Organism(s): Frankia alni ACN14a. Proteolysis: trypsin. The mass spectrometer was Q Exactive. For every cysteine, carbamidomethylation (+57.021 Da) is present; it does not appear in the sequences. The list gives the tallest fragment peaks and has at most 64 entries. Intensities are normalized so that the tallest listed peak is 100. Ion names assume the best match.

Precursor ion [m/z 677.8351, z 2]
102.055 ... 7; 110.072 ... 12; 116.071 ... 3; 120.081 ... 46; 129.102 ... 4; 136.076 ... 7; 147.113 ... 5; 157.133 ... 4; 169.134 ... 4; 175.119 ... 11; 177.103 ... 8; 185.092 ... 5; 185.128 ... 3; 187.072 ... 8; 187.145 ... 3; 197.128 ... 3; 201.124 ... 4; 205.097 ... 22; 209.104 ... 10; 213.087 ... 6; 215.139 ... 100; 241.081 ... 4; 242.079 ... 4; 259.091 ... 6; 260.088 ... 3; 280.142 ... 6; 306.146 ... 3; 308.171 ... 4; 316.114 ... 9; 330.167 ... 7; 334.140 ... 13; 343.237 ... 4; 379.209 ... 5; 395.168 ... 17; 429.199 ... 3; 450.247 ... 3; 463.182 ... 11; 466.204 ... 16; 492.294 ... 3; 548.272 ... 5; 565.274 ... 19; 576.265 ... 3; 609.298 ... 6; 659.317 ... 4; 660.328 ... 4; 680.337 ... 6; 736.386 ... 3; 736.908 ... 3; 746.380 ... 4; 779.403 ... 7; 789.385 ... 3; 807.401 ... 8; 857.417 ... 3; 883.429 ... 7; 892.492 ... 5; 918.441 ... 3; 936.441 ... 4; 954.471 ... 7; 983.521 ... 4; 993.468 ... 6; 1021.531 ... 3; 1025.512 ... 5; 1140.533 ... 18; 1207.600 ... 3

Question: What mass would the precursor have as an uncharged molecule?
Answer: Taking the proton mass 1.00728 off the m/z and then multiplying by 2 gives 1353.656 Da.

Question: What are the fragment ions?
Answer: 102.055: imm(E); 110.072: imm(H); 120.081: imm(F); 177.103: a2; 185.092: internal DP-CO; 187.072: internal GE; 197.128: y2-H2O; 205.097: b2; 209.104: internal AH; 213.087: internal DP; 215.139: y2; 241.081: internal EE-H2O; 259.091: internal EE; 280.142: internal AHA; 306.146: a3; 308.171: internal VAH; 316.114: internal GEE; 330.167: y3; 334.140: b3; 379.209: internal VAHA; 395.168: internal HAAD; 429.199: internal GEEI; 463.182: b4; 548.272: a5; 576.265: b5; 609.298: y6; 680.337: y7; 746.380: b7; 779.403: y8; 883.429: b8; 892.492: y9; 954.471: b9; 1021.531: y10; 1025.512: b10; 1140.533: b11; 1207.600: y12

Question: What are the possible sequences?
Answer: FGEEIVAHAADPV
Confidence in the match: 99%
Next best: none

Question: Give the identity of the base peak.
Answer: It is y2 at m/z 215.139: the last 2 residues (PV), charge 1+.

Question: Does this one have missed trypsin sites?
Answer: No missed sites.